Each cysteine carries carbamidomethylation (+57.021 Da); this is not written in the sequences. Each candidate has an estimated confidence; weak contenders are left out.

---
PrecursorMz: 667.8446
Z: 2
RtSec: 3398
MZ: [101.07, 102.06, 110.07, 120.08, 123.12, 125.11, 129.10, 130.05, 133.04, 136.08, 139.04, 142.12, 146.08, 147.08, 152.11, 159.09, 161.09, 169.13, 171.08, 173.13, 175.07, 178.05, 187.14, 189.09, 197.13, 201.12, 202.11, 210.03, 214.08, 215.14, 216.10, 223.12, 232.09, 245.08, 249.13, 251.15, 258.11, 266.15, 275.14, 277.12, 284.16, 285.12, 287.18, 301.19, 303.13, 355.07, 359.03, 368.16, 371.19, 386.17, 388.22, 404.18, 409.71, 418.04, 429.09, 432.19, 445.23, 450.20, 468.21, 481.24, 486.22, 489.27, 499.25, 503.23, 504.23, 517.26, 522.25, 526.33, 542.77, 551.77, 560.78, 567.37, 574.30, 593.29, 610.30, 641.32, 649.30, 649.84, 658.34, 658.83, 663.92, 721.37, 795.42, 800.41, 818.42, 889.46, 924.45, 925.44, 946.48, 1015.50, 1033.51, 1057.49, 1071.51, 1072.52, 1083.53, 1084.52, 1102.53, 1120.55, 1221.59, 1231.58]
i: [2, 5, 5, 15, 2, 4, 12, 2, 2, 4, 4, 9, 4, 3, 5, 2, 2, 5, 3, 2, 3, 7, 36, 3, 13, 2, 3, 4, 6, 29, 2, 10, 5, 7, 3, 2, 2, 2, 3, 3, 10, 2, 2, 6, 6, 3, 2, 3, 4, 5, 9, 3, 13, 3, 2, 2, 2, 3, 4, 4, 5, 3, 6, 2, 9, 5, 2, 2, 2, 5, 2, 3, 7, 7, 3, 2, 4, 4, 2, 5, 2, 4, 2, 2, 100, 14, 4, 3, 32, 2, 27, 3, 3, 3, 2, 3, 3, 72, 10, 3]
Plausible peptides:
#1 LTSSGAPFWSGPK (0.99)
Elemental formula: C62H91N15O18
Monoisotopic mass: 1333.6667 Da
Precursor error: +6.0 ppm
Matched intensity: 69%
Backbone bonds with an ion: 10 of 12
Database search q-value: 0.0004
Protein: Ubiquitin-like modifier-activating enzyme 1 (UBA1, P22314)
Residues: 734-746
Organism: Homo sapiens
Observed mass: 1333.675 Da
Order not fixed by the main ion series: G11-K13
Annotation: 818.42 = y7+ | 1120.55 = y11+ | 187.14 = a2+ | 946.48 = y9+ | 215.14 = b2+ | 1033.51 = y10+ | 120.08 = Imm-F | 889.46 = y8+ | 409.71 = y7++ | 197.13 = b2-H2O+ | 129.10 = y1-H2O+ | 284.16 = b3-H2O+ | 1221.59 = y12+ | 388.22 = y4+ | 574.30 = y5+ | 214.08 = int SSG-H2O | 301.19 = y3+ | 499.25 = b6-H2O+ | 303.13 = int SSGA | 551.77 = y11-H2O++ | 232.09 = int SSG | 658.83 = prec-H2O++ | 517.26 = b6+ | 721.37 = y6+ | 371.19 = b4-H2O+ | 147.08 = int SS-CO | 1102.53 = y11-H2O+ | 175.07 = int SS | 189.09 = int TS | 171.08 = int TS-H2O | 489.27 = a6+ | 216.10 = int SGA | 159.09 = Imm-W | 161.09 = int TS-CO | 445.23 = y8++ | 1015.50 = y10-H2O+ | 560.78 = y11++ | 800.41 = y7-H2O+

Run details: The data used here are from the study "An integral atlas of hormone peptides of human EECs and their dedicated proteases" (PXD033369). The sample was sourced from Homo sapiens. Human ileum-derived organoids with doxycycline-inducible NEUROG3 were differentiated into enteroendocrine cells to study prohormone processing. CRISPR-Cas9 knockouts of hormone-processing proteases (PCSK1, PCSK2, PCSK1/PCSK2, CPE, CPB1 and others) were compared with parental and wild-type sibling clones by peptidomics of intracellular lysates and stimulated secretomes, in technical triplicates. Digestion: none; peptides measured without protease treatment. Acquired on Orbitrap Exploris 480.